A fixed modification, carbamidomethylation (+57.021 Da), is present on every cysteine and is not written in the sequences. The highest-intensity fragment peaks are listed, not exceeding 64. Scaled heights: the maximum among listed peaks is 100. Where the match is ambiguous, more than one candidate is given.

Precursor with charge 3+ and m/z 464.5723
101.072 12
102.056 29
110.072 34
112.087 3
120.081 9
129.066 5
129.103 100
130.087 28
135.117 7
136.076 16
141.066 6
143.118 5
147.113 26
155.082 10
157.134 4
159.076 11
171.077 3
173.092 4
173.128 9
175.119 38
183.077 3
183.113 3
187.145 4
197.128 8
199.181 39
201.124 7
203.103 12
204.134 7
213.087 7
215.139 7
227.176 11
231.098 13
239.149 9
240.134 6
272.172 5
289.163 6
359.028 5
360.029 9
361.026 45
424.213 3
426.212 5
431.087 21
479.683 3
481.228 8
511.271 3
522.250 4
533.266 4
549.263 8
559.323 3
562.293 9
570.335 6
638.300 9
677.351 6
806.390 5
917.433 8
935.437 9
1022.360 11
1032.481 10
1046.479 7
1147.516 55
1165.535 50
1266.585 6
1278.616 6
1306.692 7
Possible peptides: {"LLTEEEKNGSSGK": "99%"}
Chemical formula: C57H98N16O24
Precursor error: +0.8 ppm
Explained intensity: 46%
Bonds covered: 6 of 12
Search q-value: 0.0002
Organism: Trypanosoma brucei
Precursor neutral mass: 1390.695 Da
Assigned peaks:
101.072 12 n/a
102.056 29 E immonium
110.072 34 n/a
112.087 3 n/a
120.081 9 n/a
129.066 5 n/a
129.103 100 y1-18
130.087 28 y1-17
135.117 7 n/a
136.076 16 n/a
141.066 6 n/a
143.118 5 n/a
147.113 26 y1
155.082 10 n/a
157.134 4 n/a
159.076 11 n/a
171.077 3 n/a
173.092 4 n/a
173.128 9 n/a
175.119 38 n/a
183.077 3 n/a
183.113 3 n/a
187.145 4 n/a
197.128 8 n/a
199.181 39 a2
201.124 7 n/a
203.103 12 n/a
204.134 7 y2
213.087 7 n/a
215.139 7 n/a
227.176 11 b2
231.098 13 n/a
239.149 9 n/a
240.134 6 n/a
272.172 5 n/a
289.163 6 n/a
359.028 5 n/a
360.029 9 n/a
361.026 45 n/a
424.213 3 n/a
426.212 5 n/a
431.087 21 n/a
479.683 3 n/a
481.228 8 n/a
511.271 3 n/a
522.250 4 n/a
533.266 4 n/a
549.263 8 y6
559.323 3 n/a
562.293 9 n/a
570.335 6 n/a
638.300 9 n/a
677.351 6 n/a
806.390 5 n/a
917.433 8 y9-18
935.437 9 y9
1022.360 11 n/a
1032.481 10 n/a
1046.479 7 y10-18
1147.516 55 y11-18
1165.535 50 y11
1266.585 6 n/a
1278.616 6 y12
1306.692 7 n/a

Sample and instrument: organism=Trypanosoma brucei. The protein sample was treated with trypsin for digestion. The mass spectrometer was Q Exactive. These are deconvoluted peaks, so an ion of higher charge, the precursor included, can appear at its 1+ m/z.